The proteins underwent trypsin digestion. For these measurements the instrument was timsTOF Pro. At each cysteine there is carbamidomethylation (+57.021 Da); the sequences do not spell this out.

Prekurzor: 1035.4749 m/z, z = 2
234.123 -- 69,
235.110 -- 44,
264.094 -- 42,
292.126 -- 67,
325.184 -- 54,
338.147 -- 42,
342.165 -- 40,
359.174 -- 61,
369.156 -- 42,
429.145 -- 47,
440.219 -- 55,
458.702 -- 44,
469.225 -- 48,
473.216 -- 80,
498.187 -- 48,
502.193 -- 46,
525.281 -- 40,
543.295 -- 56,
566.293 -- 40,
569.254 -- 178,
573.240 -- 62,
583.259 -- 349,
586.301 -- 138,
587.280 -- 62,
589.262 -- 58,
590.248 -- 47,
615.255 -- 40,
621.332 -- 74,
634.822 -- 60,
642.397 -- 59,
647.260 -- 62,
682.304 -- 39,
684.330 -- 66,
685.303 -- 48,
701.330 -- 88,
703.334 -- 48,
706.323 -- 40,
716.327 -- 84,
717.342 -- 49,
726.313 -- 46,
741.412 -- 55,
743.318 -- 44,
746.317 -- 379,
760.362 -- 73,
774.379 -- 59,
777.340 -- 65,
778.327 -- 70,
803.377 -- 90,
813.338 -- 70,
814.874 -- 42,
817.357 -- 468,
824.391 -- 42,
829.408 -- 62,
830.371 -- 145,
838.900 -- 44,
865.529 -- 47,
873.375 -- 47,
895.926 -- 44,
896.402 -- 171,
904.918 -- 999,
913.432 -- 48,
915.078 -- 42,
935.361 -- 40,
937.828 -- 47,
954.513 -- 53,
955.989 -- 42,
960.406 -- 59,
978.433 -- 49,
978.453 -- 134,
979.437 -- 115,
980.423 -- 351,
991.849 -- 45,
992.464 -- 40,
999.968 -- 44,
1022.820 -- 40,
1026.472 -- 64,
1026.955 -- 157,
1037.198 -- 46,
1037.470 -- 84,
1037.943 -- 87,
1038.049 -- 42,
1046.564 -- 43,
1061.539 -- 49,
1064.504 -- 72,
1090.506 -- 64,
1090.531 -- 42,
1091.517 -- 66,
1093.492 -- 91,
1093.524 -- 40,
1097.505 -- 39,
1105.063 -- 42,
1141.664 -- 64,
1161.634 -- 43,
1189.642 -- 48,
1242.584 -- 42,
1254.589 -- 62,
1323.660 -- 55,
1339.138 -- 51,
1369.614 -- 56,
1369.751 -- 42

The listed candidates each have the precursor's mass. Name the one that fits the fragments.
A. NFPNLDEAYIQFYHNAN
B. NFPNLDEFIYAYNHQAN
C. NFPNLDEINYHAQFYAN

Chosen: B (NFPNLDEFIYAYNHQAN).

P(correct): 99%
Matched peaks:
* 469.225 = y4
* 583.259 = y5
* 746.317 = y6
* 817.357 = y7
* 980.423 = y8
* 1093.492 = y9
* 1369.614 = y11
* 685.303 = y11^2
* 904.918 = y15^2
* 978.453 = y16^2
* 359.174 = b3
* 473.216 = b4
* 586.301 = b5
* 701.330 = b6
* 830.371 = b7
* 1090.531 = b9
* 895.926 = y15-H2O^2
* 896.402 = y15-NH3^2
* 813.338 = b7-NH3
* 960.406 = b8-NH3
* 234.123 = a2
* 1026.472 = p-H2O^2
* 1026.955 = p-NH3^2
* 235.110 = int(YA)
* 569.254 = int(PNLDE)
* 716.327 = int(PNLDEF)